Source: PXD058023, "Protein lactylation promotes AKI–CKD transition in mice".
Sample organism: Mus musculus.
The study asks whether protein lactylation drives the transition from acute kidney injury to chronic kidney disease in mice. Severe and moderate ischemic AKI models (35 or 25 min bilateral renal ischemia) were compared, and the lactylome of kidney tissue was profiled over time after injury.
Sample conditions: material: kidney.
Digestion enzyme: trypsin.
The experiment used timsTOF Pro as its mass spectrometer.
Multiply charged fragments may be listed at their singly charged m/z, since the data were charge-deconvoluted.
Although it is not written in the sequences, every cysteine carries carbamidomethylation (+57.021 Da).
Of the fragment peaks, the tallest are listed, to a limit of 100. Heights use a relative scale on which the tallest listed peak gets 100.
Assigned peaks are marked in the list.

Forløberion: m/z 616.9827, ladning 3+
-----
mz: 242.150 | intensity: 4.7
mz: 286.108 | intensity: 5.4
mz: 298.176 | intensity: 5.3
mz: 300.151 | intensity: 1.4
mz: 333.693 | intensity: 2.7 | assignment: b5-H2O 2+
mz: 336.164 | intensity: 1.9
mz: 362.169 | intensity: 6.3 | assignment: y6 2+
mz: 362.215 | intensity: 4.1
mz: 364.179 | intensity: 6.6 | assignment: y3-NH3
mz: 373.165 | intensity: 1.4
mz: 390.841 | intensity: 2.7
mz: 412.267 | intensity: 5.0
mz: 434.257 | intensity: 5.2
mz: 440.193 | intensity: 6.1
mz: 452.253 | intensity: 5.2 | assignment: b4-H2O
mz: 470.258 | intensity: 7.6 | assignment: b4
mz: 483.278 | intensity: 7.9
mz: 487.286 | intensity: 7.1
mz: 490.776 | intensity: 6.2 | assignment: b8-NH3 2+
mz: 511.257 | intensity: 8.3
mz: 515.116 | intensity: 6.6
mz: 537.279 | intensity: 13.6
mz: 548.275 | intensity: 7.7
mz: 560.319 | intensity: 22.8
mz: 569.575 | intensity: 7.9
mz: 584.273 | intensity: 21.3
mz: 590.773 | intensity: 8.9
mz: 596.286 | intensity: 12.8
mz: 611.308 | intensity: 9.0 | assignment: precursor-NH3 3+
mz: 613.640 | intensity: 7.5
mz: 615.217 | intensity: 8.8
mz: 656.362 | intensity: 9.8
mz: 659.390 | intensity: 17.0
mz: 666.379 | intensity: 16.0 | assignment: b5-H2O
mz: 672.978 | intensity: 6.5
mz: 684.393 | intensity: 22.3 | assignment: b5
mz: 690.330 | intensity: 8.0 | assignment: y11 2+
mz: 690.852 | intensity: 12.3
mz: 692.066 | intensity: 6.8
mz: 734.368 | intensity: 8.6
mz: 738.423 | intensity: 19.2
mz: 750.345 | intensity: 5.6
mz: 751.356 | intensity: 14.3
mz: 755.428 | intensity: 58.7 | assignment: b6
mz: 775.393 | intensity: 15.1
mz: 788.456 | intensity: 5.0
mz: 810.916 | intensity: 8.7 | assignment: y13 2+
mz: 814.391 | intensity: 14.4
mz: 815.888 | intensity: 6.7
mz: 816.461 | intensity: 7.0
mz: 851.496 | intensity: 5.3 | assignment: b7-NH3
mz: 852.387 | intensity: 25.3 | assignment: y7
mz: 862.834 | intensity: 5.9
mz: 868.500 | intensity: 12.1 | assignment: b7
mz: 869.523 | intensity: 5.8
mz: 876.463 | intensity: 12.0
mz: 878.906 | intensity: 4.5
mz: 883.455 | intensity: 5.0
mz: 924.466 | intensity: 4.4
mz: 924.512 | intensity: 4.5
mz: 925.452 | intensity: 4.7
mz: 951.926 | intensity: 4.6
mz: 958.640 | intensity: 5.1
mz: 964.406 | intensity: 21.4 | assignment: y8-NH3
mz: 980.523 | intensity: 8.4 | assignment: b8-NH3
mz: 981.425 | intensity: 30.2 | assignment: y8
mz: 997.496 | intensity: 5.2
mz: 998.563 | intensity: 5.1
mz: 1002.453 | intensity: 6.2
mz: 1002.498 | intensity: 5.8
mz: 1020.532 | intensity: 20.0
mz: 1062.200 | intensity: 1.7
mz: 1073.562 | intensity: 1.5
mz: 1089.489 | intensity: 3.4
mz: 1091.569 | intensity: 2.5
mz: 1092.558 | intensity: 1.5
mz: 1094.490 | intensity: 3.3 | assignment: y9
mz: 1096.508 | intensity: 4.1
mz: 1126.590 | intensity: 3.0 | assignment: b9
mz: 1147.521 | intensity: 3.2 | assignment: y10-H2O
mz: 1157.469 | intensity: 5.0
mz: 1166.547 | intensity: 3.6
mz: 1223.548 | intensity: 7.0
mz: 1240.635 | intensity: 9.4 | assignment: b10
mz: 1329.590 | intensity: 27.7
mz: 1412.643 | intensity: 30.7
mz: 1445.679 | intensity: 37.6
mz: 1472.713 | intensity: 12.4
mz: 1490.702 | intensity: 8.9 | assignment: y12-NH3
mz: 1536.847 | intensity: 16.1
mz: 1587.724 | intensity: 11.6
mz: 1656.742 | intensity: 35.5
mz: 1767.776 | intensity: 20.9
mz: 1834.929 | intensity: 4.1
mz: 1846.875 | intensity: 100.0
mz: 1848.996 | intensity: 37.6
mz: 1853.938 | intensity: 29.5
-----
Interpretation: EVLQK(hib)AIEENNNFSK
Certainty: low, 45%
Also possible: EVLQK(hib)ALEENNNFSK (low, 45%)
The I/L forms fit the peaks equally well.